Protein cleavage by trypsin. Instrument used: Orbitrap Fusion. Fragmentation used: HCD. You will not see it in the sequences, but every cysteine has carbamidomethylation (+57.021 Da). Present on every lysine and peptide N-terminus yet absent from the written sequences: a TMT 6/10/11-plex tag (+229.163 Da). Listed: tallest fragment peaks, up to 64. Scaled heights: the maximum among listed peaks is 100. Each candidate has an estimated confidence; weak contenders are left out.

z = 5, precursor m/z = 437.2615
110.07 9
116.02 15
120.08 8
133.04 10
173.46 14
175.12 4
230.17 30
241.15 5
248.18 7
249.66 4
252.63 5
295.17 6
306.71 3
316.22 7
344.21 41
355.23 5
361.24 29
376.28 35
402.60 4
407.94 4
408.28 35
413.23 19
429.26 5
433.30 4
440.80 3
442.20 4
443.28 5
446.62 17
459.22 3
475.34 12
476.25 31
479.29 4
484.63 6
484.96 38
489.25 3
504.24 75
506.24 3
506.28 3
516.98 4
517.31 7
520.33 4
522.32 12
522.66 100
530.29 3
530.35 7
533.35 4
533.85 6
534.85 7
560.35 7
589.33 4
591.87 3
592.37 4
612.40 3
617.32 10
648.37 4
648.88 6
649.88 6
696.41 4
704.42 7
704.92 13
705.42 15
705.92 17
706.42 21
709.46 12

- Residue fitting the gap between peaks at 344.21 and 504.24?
  The step is 160.03; cysteine (C) with carbamidomethylation has residue mass 160.03 and matches it.

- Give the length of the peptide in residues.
  Length: 12 residues.

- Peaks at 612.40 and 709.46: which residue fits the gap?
  The residue mass of proline (P) is 97.05, which matches the gap of 97.06.

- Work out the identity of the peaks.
  immonium H: 110.07
immonium C(cam): 133.04
intact tag: 230.17
y3++: 306.71
a1: 316.22
b1: 344.21
y4++: 355.23
y1: 376.28
y6+++: 408.28
y7+++: 446.62
y2: 475.34
a2: 476.25
y8+++: 484.96
b2: 504.24
y9+++: 522.66
y10+++: 560.35
a3: 589.33
y3: 612.40
b3: 617.32
y4: 709.46

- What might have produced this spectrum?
  NCILDDKRPHVK
Confidence: firm, 99%

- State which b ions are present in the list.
  b1, b2 and b3.